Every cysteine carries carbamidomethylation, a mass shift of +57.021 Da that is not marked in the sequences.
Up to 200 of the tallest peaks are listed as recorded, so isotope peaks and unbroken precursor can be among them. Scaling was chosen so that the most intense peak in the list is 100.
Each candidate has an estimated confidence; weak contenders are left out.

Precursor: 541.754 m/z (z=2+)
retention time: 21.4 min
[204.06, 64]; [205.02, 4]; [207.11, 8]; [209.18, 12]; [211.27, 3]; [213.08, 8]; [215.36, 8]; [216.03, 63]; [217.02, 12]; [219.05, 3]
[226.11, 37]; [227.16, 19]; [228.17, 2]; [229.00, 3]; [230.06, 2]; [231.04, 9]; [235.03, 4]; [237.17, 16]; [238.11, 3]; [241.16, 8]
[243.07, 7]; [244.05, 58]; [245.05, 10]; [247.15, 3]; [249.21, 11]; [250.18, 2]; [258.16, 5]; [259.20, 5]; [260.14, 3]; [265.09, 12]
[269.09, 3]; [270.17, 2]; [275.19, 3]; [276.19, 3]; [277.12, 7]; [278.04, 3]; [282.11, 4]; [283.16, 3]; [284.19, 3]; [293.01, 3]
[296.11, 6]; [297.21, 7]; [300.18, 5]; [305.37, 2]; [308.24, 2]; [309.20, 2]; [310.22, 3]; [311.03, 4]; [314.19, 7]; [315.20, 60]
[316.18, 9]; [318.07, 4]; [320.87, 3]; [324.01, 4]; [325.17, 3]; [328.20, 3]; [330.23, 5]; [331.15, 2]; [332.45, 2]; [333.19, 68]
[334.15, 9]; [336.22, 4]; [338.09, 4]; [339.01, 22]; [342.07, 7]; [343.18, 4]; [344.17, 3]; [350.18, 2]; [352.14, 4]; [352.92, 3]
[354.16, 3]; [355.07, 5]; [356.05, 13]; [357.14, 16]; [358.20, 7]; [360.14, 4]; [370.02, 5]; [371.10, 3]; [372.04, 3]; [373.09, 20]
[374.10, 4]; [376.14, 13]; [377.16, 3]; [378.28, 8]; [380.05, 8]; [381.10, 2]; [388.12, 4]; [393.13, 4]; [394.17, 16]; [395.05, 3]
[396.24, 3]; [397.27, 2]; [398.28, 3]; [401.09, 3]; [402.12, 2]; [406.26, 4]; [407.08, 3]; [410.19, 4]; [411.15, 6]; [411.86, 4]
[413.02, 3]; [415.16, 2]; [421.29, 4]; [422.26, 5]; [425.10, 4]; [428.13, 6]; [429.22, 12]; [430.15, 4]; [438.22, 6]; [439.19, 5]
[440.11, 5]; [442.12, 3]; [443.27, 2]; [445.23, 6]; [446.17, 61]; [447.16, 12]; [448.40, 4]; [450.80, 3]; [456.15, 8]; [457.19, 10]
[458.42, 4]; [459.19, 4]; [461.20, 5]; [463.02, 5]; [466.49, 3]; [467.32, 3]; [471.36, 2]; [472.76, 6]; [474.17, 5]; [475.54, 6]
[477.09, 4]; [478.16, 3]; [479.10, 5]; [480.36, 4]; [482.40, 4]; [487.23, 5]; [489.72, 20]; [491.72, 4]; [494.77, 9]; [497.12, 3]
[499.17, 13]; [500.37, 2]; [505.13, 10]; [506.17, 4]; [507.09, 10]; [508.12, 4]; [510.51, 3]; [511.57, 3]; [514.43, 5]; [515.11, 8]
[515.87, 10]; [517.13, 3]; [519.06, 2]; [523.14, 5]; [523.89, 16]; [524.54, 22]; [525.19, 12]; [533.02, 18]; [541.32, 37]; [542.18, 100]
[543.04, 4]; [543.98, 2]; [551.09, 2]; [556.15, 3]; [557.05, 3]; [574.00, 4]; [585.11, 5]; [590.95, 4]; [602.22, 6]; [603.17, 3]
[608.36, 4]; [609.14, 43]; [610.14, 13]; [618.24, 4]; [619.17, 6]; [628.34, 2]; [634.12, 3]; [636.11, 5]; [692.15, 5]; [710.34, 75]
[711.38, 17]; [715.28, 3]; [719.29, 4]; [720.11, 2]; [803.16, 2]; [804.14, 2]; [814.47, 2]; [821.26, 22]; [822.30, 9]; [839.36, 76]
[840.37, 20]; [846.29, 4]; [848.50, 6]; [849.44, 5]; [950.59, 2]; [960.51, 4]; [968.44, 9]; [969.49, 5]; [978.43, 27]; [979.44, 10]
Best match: NEETYIEGK [99%]
PTMs: none
Matched intensity: 37%
Backbone bonds with an ion: 7 of 8
Neutral mass: 1081.493 Da
Residues the ladder does not order: G8-K9
Marked peaks:
  204.06 y2
  333.19 y3
  446.17 y4
  609.14 y5
  710.34 y6
  839.36 y7
  968.44 y8
  244.05 b2
  373.09 b3
  474.17 b4
  429.22 y4-NH3
  226.11 b2-H2O
  355.07 b3-H2O
  356.05 b3-NH3
  456.15 b4-H2O
  619.17 b5-H2O
  216.03 a2
  374.10 b3 isotope
  430.15 y4-NH3 isotope
  447.16 y4 isotope
  610.14 y5 isotope
  711.38 y6 isotope
  840.37 y7 isotope
  969.49 y8 isotope

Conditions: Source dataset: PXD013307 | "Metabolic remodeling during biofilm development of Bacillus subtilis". This one is from Bacillus subtilis subsp. subtilis NCIB 3610 = ATCC 6051 = DSM 10. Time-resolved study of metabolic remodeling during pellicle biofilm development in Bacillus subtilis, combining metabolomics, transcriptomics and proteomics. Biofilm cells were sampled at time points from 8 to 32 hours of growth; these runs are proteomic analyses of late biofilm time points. Recorded for this sample: strain: NCIB 3610; material: pellicle biofilm cells; time: 32 h. Cleavage enzyme: trypsin. The spectra were recorded with HCD fragmentation. MS2 resolution: low (0.5 m/z tolerance).